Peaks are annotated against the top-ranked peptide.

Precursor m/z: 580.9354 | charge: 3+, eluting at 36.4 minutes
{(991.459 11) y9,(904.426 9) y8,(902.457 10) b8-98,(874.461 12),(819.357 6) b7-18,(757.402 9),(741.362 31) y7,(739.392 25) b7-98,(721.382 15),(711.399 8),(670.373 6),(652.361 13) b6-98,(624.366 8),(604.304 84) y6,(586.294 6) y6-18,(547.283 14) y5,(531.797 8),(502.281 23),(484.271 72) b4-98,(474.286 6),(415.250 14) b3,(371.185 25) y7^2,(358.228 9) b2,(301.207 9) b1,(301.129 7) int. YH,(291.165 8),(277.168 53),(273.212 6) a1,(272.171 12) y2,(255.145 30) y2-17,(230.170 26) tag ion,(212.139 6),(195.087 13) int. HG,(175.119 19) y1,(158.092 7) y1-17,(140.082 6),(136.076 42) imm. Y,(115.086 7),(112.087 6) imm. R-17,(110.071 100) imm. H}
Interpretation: [+229.1629]-AGGS[+79.9663]PASYHGSTSPR
Confidence: 98%
Modifications: a TMT 6/10/11-plex tag on the N-terminus and phosphorylation on S4 | Intensity explained: 78% | Cleavages seen: 10 of 14 | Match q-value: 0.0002 | Order not shown by the fragments: S4-A6, S11-S13

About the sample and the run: This one is from Homo sapiens. Conditions of this sample: strain: HuCCT1; material: biliary tract cancer cells; extract: IMAC phosphopeptide enrichment. Proteolytic enzyme: trypsin. Spectrometer: Q Exactive.